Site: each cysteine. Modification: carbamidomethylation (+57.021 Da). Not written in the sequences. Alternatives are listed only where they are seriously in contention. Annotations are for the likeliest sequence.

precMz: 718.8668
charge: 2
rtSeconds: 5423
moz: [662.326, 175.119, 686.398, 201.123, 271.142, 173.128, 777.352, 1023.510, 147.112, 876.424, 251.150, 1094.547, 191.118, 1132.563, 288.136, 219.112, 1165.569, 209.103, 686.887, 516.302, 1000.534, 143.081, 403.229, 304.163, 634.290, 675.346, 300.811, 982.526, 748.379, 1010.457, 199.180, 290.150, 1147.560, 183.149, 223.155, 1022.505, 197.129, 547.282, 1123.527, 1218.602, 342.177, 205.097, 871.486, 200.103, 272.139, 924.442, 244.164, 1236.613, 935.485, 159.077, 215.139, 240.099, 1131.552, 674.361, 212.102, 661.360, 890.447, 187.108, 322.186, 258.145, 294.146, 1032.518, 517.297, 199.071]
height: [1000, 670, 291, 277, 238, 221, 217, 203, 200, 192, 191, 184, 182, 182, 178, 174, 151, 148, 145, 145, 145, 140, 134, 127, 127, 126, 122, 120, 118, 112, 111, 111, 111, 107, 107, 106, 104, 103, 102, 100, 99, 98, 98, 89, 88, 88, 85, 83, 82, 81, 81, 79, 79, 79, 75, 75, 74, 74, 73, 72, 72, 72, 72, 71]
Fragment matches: y1+ +R (175.119) | y2+ +E (304.163) | y3+ +V (403.229) | y7+ (871.486) | y8+ +T[Formyl] (1000.534) | y9+ +M[Oxidation] (1147.560) | y10+ +A (1218.602) | b2+ +AF (219.112) | b3+ +A (290.150) | y8-H2O+ (982.526) | b3-H2O+ (272.139) | a2+ (191.118)
Candidates, best first:
1. AFAM[Oxidation]T[Formyl]NQILVER 90%
Mods: oxidation on M4 and formylation on T5 | Calculated monoisotopic mass: 1435.7130 Da | Cleavages seen: 7 of 11 | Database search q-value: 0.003 | Residues the ladder does not order: A1-F2, N6-L9

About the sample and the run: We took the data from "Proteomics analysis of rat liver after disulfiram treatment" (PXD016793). Species sampled: Rattus norvegicus. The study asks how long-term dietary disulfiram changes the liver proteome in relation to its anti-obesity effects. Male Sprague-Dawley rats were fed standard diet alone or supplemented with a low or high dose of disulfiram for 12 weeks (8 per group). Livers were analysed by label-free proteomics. Conditions of this sample: strain: Sprague-Dawley; material: liver; treatment: disulfiram; dose: 100 mg/kg body weight; medium: standard diet; time: 12 weeks. Protein cleavage by trypsin. Acquisition details: instrument Q Exactive, fragmentation HCD.